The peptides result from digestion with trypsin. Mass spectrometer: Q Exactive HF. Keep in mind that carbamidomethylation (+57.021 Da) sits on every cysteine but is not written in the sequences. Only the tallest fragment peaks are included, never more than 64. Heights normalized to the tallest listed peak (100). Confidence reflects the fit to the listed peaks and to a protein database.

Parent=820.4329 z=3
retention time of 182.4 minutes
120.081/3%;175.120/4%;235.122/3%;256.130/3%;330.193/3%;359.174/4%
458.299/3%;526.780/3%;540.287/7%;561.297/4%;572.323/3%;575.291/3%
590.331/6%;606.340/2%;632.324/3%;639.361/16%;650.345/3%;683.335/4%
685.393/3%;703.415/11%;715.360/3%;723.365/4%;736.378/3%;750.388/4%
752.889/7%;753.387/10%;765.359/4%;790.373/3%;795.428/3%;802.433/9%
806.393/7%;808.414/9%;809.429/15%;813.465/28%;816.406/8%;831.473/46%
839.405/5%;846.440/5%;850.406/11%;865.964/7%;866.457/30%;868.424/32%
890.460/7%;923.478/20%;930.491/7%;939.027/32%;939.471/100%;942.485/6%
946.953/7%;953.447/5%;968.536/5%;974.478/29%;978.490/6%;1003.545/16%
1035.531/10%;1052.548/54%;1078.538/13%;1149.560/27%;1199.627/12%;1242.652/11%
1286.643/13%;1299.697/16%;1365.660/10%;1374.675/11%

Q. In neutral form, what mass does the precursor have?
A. 2458.277 Da [(m/z − 1.00728) × 3].

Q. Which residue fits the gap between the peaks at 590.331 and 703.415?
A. The spacing comes out at 113.084. That corresponds to leucine or isoleucine (L/I), residue mass 113.084.

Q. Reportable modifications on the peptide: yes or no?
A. No modification to report.

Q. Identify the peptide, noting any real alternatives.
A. HPLLEIQPGTSSFIANDVHLDR - 99%

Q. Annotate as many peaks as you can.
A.
y1 175.120
y4 540.287
y5 639.361
y7 868.424
y8 939.471
y9 1052.548
y9(2+) 526.780
y10 1199.627
y11 1286.643
b2 235.122
b5 590.331
b6 703.415
b7 831.473
y6-H2O 736.378
y7-H2O 850.406
y9-NH3 1035.531
y15-NH3(2+) 806.393
b3-H2O 330.193
b5-H2O 572.323
b6-H2O 685.393
b7-H2O 813.465
b9-NH3 968.536
b12-H2O 1242.652
internal PGT 256.130
F immonium 120.081

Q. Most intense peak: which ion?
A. The peak at m/z 939.471 is y8: the last 8 residues (ANDVHLDR), charge 1+.